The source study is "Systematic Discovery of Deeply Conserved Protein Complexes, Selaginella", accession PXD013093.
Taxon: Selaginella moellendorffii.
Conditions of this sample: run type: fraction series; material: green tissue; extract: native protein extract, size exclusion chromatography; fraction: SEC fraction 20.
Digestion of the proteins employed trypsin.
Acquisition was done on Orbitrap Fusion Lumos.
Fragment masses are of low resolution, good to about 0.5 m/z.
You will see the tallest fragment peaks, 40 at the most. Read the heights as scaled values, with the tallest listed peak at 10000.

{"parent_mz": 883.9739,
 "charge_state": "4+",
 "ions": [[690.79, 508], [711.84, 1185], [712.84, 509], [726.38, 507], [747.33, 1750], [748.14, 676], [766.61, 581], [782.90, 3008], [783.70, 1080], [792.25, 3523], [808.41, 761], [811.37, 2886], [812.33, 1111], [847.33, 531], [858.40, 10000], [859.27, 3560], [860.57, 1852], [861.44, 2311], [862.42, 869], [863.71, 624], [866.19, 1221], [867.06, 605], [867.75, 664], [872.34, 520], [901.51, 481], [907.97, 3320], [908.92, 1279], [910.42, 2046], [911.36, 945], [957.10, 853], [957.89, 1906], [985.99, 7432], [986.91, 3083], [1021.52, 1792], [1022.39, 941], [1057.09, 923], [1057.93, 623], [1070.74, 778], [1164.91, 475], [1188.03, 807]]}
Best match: AILLADM[Oxidation]AHISGLVAAGVVPSPFDVADVVTTTTHK, weak, 60%; none of these, weak, 40%
Assignments: y19^2 = 985.99, b16^2 = 782.90, b17^2 = 811.37, y26^3 = 861.44, b19^2 = 910.42, b18^2 = 860.57, y20^2 = 1021.52, y18^2 = 957.10, b7-H2O = 726.38